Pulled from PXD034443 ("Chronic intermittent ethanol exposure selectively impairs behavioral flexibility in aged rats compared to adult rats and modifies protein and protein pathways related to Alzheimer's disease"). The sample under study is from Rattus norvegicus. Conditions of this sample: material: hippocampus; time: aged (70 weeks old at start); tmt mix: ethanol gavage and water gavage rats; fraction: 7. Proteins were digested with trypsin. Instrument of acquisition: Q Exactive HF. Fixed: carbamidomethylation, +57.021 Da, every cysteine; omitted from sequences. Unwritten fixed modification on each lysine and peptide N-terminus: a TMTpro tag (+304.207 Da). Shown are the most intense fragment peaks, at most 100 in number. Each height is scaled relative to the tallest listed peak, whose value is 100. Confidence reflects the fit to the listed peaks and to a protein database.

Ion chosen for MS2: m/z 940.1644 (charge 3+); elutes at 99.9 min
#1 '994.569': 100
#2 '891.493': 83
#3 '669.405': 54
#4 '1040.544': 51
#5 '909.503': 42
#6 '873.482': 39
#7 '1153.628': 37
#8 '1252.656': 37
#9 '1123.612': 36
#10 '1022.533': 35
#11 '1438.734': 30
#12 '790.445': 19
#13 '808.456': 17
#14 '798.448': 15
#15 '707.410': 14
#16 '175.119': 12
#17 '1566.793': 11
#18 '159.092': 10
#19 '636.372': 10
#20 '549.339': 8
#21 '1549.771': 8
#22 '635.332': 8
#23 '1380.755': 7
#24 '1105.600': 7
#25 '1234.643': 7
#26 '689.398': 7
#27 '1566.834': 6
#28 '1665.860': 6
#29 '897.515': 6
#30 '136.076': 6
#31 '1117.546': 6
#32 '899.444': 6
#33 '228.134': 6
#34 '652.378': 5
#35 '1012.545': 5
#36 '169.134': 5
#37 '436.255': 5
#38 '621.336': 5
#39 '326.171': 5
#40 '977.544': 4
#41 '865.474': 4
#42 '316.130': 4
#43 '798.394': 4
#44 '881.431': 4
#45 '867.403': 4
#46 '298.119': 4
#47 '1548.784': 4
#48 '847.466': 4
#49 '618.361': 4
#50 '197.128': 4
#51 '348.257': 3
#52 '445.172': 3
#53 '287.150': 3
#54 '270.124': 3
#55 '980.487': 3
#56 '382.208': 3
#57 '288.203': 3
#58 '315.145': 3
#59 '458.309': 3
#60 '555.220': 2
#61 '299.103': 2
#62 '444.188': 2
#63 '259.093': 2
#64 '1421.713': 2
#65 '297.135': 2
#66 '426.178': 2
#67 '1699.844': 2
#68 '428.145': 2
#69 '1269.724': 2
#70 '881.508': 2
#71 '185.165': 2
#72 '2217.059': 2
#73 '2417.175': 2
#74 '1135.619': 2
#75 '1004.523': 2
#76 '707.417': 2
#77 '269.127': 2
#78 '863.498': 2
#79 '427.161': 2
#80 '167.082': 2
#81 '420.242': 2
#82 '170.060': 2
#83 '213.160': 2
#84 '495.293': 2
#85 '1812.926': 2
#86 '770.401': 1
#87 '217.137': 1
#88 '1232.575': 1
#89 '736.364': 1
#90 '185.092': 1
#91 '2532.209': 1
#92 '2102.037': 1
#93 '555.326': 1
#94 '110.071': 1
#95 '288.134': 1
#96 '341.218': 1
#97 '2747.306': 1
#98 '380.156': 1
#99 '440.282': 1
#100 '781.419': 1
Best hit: MLSATTMIVQWEEPVEPNGLIR (high, 99%)
Modified residues: only the fixed ones
Error: -0.6 ppm
Observed mass: 2817.471 Da
Stretches of unproven order: P17-N18, G19-L20
Assigned peaks:
- imm W, 159.092
- int. PV-CO, 169.134
- y1, 175.119
- int. IV-CO, 185.165
- int. PV, 197.128
- int. IV, 213.160
- int. VQ, 228.134
- int. EE, 259.093
- int. PNG, 269.127
- int. QW-CO, 287.150
- int. WE-CO, 288.134
- y2, 288.203
- int. WE-H2O, 298.119
- int. QW, 315.145
- int. WE, 316.130
- int. EPV, 326.171
- int. IVQ, 341.218
- int. PNGL, 382.208
- int. QWE-H2O, 426.178
- int. WEE-H2O, 427.161
- b1, 436.255
- int. QWE, 444.188
- int. WEE, 445.172
- y4, 458.309
- int. PNGLI, 495.293
- b2, 549.339
- y5-NH3, 555.326
- b3-H2O, 618.361
- b3, 636.372
- y6-NH3, 652.378
- y6, 669.405
- b4-H2O, 689.398
- b4, 707.410
- y7-NH3, 781.419
- b5-H2O, 790.445
- y7, 798.448
- b5, 808.456
- a6, 881.508
- b6-H2O, 891.493
- y8, 897.515
- b6, 909.503
- y9-NH3, 977.544
- y9, 994.569
- a7, 1012.545
- b7-H2O, 1022.533
- b7, 1040.544
- y10-H2O, 1105.600
- y10, 1123.612
- b8-H2O, 1135.619
- b8, 1153.628
- y11-H2O, 1234.643
- y11, 1252.656
- b10, 1380.755
- y12-NH3, 1421.713
- y12, 1438.734
- y13-H2O, 1548.784
- y13-NH3, 1549.771
- y13, 1566.793
- b11, 1566.834
- y14, 1665.860